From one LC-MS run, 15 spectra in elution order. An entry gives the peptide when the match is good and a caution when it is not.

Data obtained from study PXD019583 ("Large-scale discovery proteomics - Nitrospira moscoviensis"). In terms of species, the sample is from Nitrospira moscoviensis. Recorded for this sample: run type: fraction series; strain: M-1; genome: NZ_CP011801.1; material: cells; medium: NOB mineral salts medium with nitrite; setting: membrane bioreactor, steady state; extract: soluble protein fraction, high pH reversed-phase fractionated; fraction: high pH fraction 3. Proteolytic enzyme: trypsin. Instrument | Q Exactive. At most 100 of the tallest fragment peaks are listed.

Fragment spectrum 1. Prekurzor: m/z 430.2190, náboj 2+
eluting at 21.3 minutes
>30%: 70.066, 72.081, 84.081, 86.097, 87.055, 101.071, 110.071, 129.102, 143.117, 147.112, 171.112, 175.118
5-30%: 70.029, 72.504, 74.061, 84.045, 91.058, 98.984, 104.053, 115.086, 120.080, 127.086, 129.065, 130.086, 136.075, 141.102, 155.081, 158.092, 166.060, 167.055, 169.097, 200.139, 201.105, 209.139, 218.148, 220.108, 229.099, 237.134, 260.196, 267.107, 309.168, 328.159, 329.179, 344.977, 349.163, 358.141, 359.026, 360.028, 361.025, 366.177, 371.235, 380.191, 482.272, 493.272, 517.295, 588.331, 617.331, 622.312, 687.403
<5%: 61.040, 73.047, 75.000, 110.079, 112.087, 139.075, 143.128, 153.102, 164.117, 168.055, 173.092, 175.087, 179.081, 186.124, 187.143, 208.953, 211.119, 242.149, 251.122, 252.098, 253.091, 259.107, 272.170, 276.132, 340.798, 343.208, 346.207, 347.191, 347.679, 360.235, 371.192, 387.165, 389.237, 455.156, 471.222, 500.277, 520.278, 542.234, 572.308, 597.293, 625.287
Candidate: GANPMEIK (prob. 0.85)
Matched intensity: 36%
Bond coverage: 6 of 7
Organism: Nitrospira moscoviensis
Neutral mass: 858.423 Da
Ion assignments:
147.112  y1
260.196  y2
389.237  y3
520.278  y4
617.331  y5
309.168  y5 2+
129.065  b2
129.102  y1-H2O
130.086  y1-NH3
101.071  a2
358.141  internal-PME
471.222  internal-PMEI
70.066  immonium P
84.045  immonium E-H2O
84.081  immonium K-NH3
86.097  immonium L/I
87.055  immonium N
104.053  immonium M

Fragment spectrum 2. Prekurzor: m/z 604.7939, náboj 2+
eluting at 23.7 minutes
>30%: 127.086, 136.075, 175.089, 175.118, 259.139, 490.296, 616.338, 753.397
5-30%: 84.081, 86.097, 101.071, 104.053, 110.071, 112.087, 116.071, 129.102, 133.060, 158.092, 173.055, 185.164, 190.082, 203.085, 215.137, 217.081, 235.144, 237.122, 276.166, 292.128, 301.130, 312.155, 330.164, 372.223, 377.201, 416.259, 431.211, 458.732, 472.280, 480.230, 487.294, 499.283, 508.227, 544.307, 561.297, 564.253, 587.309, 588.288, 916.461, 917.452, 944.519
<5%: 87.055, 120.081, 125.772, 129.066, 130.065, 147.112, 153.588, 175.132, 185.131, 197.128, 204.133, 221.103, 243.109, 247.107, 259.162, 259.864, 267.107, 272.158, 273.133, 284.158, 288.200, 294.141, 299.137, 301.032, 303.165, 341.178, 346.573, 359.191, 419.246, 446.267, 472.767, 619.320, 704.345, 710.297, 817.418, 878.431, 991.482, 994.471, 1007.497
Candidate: GAYYHEAGALR at M+1 (prob. 0.99)
Matched intensity: 44%
Bond coverage: 8 of 10
Organism: Nitrospira moscoviensis
Neutral mass: 1207.573 Da (M+1 peak)
Ion assignments:
175.118  y1
288.200  y2
416.259  y4
487.294  y5
616.338  y6
753.397  y7
377.201  y7 2+
916.461  y8
458.732  y8 2+
129.066  b2
292.128  b3
158.092  y1-NH3
508.227  b10-H2O 2+
101.071  a2
267.107  internal-HE
273.133  internal-YH-CO
301.130  internal-YH
86.097  immonium L/I
110.071  immonium H
112.087  immonium R-NH3
136.075  immonium Y

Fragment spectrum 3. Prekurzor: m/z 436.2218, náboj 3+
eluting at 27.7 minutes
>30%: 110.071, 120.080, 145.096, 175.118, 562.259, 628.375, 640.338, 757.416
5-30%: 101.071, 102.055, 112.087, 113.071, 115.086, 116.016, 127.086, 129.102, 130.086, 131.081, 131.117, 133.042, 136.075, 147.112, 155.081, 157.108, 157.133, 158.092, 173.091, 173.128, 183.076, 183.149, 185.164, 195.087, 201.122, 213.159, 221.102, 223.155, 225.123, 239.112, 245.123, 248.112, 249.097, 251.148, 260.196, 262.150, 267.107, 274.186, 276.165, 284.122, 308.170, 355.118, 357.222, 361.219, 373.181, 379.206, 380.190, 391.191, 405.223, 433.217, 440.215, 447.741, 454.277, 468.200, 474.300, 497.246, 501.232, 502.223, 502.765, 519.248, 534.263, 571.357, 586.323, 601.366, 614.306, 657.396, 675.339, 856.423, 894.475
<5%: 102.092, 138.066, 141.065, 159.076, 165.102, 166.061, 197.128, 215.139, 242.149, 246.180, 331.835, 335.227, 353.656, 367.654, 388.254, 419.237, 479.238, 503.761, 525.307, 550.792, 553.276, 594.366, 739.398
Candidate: SLRPADFQESR at M+1 (prob. 0.99)
Matched intensity: 29%
Bond coverage: 9 of 10
Organism: Nitrospira moscoviensis
Neutral mass: 1305.644 Da (M+1 peak)
Ion assignments:
175.118  y1
262.150  y2
391.191  y3
519.248  y4
553.276  y9 2+
201.122  b2
357.222  b3
454.277  b4
525.307  b5
640.338  b6
157.108  y1-H2O
158.092  y1-NH3
245.123  y2-NH3
373.181  y3-H2O
502.223  y4-NH3
173.128  a2
284.122  internal-PAD
101.071  immonium Q
102.055  immonium E
112.087  immonium R-NH3
120.080  immonium F

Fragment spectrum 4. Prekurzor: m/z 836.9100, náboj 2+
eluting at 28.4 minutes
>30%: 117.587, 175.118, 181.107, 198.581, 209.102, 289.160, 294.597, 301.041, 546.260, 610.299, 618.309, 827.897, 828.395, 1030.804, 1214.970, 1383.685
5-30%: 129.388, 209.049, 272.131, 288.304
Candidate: HALDQYRLEQENR at M+1 (prob. 0.90)
Matched intensity: 59%
Bond coverage: 5 of 12
Organism: Nitrospira moscoviensis
Neutral mass: 1671.805 Da (M+1 peak)
Ion assignments:
175.118  y1
289.160  y2
546.260  y4
618.309  y9 2+
209.102  b2
272.131  y2-NH3
181.107  a2
827.897  p-NH3 2+
828.395  p-NH3 2+ M+1

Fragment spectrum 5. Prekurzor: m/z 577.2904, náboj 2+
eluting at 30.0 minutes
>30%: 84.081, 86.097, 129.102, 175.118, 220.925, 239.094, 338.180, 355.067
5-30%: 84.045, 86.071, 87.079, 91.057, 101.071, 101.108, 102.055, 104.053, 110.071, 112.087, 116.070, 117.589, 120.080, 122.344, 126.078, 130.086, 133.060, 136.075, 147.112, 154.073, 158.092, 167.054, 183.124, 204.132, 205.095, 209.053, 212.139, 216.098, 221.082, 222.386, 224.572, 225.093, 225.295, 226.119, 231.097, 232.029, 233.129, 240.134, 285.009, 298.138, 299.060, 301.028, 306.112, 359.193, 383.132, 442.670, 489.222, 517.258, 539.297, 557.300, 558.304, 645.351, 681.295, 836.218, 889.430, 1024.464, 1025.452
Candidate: KTEIPMDYR at M+1 (prob. 0.99)
Matched intensity: 35%
Bond coverage: 5 of 8
Organism: Nitrospira moscoviensis
Neutral mass: 1152.566 Da (M+1 peak)
Ion assignments:
175.118  y1
338.180  y2
681.295  y5
1024.464  y8
359.193  b3
158.092  y1-NH3
212.139  b2-H2O
101.108  a1
84.045  immonium E-H2O
84.081  immonium K-NH3
86.097  immonium L/I
102.055  immonium E
104.053  immonium M
112.087  immonium R-NH3
136.075  immonium Y

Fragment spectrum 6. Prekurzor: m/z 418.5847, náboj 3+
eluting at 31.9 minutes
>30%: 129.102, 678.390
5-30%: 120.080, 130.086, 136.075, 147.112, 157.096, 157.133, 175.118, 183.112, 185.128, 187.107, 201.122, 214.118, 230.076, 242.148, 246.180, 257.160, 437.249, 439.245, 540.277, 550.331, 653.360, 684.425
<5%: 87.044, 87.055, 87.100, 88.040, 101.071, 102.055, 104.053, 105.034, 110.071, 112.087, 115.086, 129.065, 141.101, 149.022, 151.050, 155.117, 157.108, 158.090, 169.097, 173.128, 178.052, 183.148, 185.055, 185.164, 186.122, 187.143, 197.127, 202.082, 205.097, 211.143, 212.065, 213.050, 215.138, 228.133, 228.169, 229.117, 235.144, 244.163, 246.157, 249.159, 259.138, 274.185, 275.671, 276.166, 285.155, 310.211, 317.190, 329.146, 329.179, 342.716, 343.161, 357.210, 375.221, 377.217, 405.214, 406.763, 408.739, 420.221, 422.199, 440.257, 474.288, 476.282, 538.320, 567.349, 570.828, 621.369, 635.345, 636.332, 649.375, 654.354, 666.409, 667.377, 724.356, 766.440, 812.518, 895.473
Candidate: IDNVKPIVEVK (prob. 0.90)
Matched intensity: 35%
Bond coverage: 10 of 10
Organism: Nitrospira moscoviensis
Neutral mass: 1252.732 Da
Ion assignments:
147.112  y1
246.180  y2
375.221  y3
474.288  y4
684.425  y6
342.716  y6 2+
812.518  y7
406.763  y7 2+
570.828  y10 2+
229.117  b2
343.161  b3
667.377  b6
129.102  y1-H2O
130.086  y1-NH3
228.169  y2-H2O
357.210  y3-H2O
666.409  y6-H2O
201.122  a2
87.055  immonium N
88.040  immonium D
102.055  immonium E

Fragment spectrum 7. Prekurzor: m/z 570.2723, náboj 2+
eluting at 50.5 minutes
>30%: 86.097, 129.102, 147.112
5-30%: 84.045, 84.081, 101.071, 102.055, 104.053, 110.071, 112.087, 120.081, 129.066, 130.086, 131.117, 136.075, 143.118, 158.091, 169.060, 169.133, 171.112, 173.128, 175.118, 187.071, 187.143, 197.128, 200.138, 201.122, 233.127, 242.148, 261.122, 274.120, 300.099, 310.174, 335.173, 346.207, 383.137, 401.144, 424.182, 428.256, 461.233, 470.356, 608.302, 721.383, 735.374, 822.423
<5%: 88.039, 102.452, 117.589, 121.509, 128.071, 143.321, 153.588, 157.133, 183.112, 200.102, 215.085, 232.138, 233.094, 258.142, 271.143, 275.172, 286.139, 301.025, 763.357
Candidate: EGMTIFDAGAK (prob. 0.99)
Matched intensity: 60%
Bond coverage: 8 of 10
Neutral mass: 1138.530 Da
Ion assignments:
147.112  y1
275.172  y3
346.207  y4
461.233  y5
608.302  y6
721.383  y7
822.423  y8
187.071  b2
129.102  y1-H2O
130.086  y1-NH3
200.138  y2-H2O
201.122  y2-NH3
258.142  y3-NH3
169.060  b2-H2O
300.099  b3-H2O
401.144  b4-H2O
102.055  a1
101.071  internal-AG-CO
129.066  internal-AG
200.102  internal-AGA
215.085  internal-MT-H2O
233.094  internal-MT
84.045  immonium E-H2O
84.081  immonium K-NH3
86.097  immonium L/I
88.039  immonium D
104.053  immonium M
120.081  immonium F

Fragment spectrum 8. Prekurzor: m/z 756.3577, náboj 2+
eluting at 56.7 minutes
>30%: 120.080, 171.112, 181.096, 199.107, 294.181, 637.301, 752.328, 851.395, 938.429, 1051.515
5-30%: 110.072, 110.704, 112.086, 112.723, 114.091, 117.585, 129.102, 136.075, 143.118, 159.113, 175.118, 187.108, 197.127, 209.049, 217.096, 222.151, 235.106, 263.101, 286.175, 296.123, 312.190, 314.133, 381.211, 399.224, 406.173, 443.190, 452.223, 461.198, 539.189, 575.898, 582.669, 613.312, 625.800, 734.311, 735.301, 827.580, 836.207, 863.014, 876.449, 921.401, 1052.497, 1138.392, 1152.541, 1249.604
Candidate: FDPTLSVN[Deamidated]GQYNR (prob. 0.99)
Matched intensity: 77%
Bond coverage: 8 of 12
Organism: Nitrospira moscoviensis
Neutral mass: 1510.701 Da
Ion assignments:
175.118  y1
452.223  y3
637.301  y5
752.328  y6
851.395  y7
938.429  y8
1051.515  y9
1249.604  y11
263.101  b2
461.198  b4
735.301  y6-NH3
921.401  y8-NH3
443.190  b4-H2O
235.106  a2
159.113  internal-SV-CO
171.112  internal-PT-CO
181.096  internal-PT-H2O
187.108  internal-SV
199.107  internal-PT
294.181  internal-PTL-H2O
296.123  internal-DPT-H2O
312.190  internal-PTL
314.133  internal-DPT
399.224  internal-PTLS
613.312  internal-PTLSVN[Deamidated]
112.086  immonium R-NH3
120.080  immonium F
136.075  immonium Y

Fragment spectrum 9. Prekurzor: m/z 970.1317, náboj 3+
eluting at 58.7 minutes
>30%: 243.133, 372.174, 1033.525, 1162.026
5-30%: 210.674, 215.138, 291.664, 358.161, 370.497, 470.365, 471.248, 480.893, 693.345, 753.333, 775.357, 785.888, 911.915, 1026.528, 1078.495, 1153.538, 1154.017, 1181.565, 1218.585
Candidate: IEEVLPAAFNHDADSDRPEPVAASAER at M+2 (prob. 0.90)
Matched intensity: 63%
Bond coverage: 7 of 26
Organism: Nitrospira moscoviensis
Neutral mass: 2907.373 Da (M+2 peak)
Ion assignments:
1026.528  y10
785.888  y15 2+
911.915  y17 2+
1162.026  y22 2+
1218.585  y23 2+
243.133  b2
372.174  b3
471.248  b4
1153.538  y22-NH3 2+
215.138  a2
358.161  internal-EEV

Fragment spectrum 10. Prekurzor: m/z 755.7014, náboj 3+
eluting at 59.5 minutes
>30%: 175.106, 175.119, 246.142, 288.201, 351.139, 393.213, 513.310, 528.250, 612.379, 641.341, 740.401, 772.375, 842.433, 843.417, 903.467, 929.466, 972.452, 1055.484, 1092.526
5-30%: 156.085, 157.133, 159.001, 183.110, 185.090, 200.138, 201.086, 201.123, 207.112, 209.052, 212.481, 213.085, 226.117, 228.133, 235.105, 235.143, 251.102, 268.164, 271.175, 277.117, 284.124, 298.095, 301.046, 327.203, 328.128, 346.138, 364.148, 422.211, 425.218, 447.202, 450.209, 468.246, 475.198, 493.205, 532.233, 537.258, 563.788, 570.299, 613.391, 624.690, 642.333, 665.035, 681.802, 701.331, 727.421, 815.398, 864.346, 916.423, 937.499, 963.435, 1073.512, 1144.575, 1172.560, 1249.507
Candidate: LRQGDMAAETVYSDDVPAVAR at M+1 (prob. 0.99)
Matched intensity: 46%
Bond coverage: 13 of 20
Organism: Nitrospira moscoviensis
Neutral mass: 2264.082 Da (M+1 peak)
Ion assignments:
175.119  y1
513.310  y5
612.379  y6
727.421  y7
842.433  y8
929.466  y9
1092.526  y10
570.299  b5
701.331  b6
772.375  b7
843.417  b8
422.211  b8 2+
972.452  b9
1073.512  b10
537.258  b10 2+
1172.560  b11
1055.484  b10-H2O
528.250  b10-H2O 2+
916.423  b17-NH3 2+
1144.575  a11
183.110  internal-TV-H2O
201.086  internal-AE
201.123  internal-TV
251.102  internal-YS
268.164  internal-VPA

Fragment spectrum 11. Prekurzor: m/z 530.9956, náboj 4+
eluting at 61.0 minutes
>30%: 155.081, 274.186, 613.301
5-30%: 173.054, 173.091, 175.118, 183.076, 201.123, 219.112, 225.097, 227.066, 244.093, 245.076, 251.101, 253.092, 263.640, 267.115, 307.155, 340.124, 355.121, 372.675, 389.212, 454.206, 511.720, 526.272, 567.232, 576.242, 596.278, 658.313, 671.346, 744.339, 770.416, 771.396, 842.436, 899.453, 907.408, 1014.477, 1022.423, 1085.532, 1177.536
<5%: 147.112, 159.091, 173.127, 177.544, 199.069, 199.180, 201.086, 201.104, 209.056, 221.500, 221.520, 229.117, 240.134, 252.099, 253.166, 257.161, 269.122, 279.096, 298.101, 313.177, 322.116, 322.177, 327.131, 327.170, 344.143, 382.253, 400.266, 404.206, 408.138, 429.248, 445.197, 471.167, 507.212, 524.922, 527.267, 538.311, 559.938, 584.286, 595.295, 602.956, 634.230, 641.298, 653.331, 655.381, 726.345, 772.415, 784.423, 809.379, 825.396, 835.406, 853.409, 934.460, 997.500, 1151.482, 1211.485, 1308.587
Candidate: EAN[Deamidated]GALRGTVEDYMSHDVR (prob. 0.90)
Matched intensity: 65%
Bond coverage: 11 of 18
Organism: Nitrospira moscoviensis
Neutral mass: 2119.953 Da
Ion assignments:
175.118  y1
274.186  y2
389.212  y3
526.272  y4
263.640  y4 2+
613.301  y5
307.155  y5 2+
744.339  y6
372.675  y6 2+
907.408  y7
454.206  y7 2+
1022.423  y8
511.720  y8 2+
1151.482  y9
576.242  y9 2+
559.938  y14 3+
201.086  b2
257.161  y2-NH3
595.295  y5-H2O
596.278  y5-NH3
445.197  y7-H2O 2+
567.232  y9-H2O 2+
183.076  b2-H2O
298.101  b3-H2O
355.121  b4-H2O
853.409  b9-H2O
173.091  a2
173.054  internal-N[Deamidated]G
173.127  internal-TV-CO
201.123  internal-TV
225.097  internal-SH
227.066  internal-ED-H2O
229.117  internal-VE
244.093  internal-AN[Deamidated]G
245.076  internal-ED
251.101  internal-DY-CO
253.092  internal-HD
279.096  internal-DY
322.116  internal-SHD-H2O
340.124  internal-SHD
344.143  internal-VED
408.138  internal-EDY
471.167  internal-MSHD

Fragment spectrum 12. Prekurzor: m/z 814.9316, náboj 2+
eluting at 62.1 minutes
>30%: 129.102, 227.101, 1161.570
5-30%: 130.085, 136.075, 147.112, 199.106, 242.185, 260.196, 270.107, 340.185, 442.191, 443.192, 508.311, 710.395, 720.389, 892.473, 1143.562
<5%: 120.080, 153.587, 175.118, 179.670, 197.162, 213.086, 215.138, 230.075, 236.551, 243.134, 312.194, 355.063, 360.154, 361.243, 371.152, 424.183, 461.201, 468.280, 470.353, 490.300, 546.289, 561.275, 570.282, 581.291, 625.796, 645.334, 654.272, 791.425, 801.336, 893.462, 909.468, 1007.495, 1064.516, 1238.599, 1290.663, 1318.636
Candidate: PEIKPGDTAPDFTLK (prob. 0.90)
Matched intensity: 87%
Bond coverage: 12 of 14
Organism: Nitrospira moscoviensis
Neutral mass: 1627.849 Da
Ion assignments:
147.112  y1
260.196  y2
361.243  y3
508.311  y4
720.389  y6
791.425  y7
892.473  y8
1007.495  y9
1064.516  y10
1161.570  y11
581.291  y11 2+
645.334  y12 2+
227.101  b2
340.185  b3
468.280  b4
909.468  b9
561.275  b11 2+
129.102  y1-H2O
130.085  y1-NH3
242.185  y2-H2O
490.300  y4-H2O
1143.562  y11-H2O
625.796  b12-H2O 2+
199.106  a2
312.194  a3
213.086  internal-PD
215.138  internal-TL
243.134  internal-EI
270.107  internal-PGD
360.154  internal-PDF
371.152  internal-PGDT
442.191  internal-PGDTA
461.201  internal-PDFT
120.080  immonium F

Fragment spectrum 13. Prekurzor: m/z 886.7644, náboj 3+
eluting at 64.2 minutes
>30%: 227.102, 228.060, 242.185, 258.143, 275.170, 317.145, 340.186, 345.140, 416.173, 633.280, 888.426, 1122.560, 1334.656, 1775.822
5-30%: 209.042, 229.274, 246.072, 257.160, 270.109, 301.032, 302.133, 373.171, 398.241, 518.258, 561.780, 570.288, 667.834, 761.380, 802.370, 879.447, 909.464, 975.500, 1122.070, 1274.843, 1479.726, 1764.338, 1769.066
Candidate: [Carbamyl]-SDVAPEIKPGDTAPDFTLKDQDQK (prob. 0.40)
Neutral mass: 2657.271 Da
Ion assignments:
275.170  y2
518.258  y4
633.280  y5
317.145  y5 2+
761.380  y6
975.500  y8
1122.560  y9
1334.656  y11
667.834  y11 2+
1775.822  y16
888.426  y16 2+
1122.070  y20 2+
246.072  b2
345.140  b3
416.173  b4
257.160  y2-H2O
258.143  y2-NH3
373.171  y3-NH3
802.370  y14-H2O 2+
228.060  b2-H2O
227.102  internal-PE
242.185  internal-IK
270.109  internal-PGD
340.186  internal-PEI

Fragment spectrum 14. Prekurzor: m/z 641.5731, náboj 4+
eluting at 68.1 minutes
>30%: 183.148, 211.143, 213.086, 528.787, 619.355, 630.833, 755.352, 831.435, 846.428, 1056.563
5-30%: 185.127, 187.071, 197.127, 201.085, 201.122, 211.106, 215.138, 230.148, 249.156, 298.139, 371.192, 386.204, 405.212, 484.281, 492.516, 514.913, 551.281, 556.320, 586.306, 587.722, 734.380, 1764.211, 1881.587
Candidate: LYQPDVESGEAIAETKPDAPLYR at M+1 (prob. 0.60)
Neutral mass: 2562.263 Da (M+1 peak)
Ion assignments:
619.355  y5
734.380  y6
831.435  y7
630.833  y11 2+
405.212  b3
586.306  y10-H2O 2+
249.156  a2
371.192  internal-GEAI

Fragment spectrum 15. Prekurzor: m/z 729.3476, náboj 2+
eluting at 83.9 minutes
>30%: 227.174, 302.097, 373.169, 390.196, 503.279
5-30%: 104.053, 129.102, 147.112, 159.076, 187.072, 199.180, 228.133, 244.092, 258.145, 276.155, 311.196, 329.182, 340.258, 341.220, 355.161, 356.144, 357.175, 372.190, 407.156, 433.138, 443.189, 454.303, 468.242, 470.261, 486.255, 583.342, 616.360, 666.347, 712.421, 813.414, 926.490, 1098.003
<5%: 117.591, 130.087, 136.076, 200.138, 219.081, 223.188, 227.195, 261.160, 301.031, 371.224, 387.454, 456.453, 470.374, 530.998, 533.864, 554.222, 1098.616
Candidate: DADMVIFYN[Deamidated]QIK (prob. 0.75); else DADMVIFYNQ[Deamidated]IK (prob. 0.20)
Localization is not certain.
Organism: Nitrospira moscoviensis
Neutral mass: 1456.681 Da
Ion assignments, taking the likeliest candidate:
147.112  y1
503.279  y4
666.347  y5
813.414  y6
926.490  y7
187.072  b2
302.097  b3
433.138  b4
129.102  y1-H2O
130.087  y1-NH3
371.224  y3-NH3
486.255  y4-NH3
159.076  a2
357.175  internal-N[Deamidated]QI
407.156  internal-YN[Deamidated]Q
554.222  internal-FYN[Deamidated]Q
104.053  immonium M
136.076  immonium Y